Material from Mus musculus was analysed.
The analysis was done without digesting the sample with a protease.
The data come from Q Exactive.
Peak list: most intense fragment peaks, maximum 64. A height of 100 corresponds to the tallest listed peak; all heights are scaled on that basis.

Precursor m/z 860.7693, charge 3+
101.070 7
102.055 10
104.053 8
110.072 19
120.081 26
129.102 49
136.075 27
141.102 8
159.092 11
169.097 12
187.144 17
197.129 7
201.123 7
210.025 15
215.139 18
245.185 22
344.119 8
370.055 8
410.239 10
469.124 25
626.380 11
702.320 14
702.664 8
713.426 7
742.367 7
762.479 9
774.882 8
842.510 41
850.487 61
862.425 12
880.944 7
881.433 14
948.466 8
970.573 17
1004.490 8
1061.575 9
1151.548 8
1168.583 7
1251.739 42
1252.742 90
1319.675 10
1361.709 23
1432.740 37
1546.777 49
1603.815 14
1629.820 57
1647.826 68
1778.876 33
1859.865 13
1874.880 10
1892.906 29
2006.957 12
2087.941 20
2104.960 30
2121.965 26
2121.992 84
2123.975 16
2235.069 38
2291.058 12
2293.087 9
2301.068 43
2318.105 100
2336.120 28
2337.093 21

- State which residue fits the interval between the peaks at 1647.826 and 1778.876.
  Measured gap 131.050 versus residue mass 131.040: a match to methionine (M).

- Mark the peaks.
  245.185 y2 +LL | 201.123 b2 +SI | 713.426 b7 | 850.487 b8 +H | 1061.575 b10 +PN | 1361.709 b12 +WN | 1432.740 b13 +A | 1546.777 b14 +N | 1647.826 b15 +T | 1778.876 b16 +M | 1892.906 b17 +N | 2006.957 b18 +N | 2121.992 b19 +D | 2235.069 b20 +L | 2336.120 b21 +T | 1629.820 b15-H2O | 880.944 b16-H2O++ | 881.433 b16-NH3++ | 1874.880 b17-H2O | 2104.960 b19-NH3 | 2318.105 b21-H2O | 187.144 IT-CO internal | 197.129 IT-H2O internal | 215.139 IT internal | 344.119 NND internal | 104.053 imm M | 110.072 imm H | 159.092 imm W

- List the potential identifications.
  1) SIARAITHPNWNANTMNNDLTLL [near certain]

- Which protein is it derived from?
  Chymopasin (Ctrl, Q9ER05), residues 103 to 125.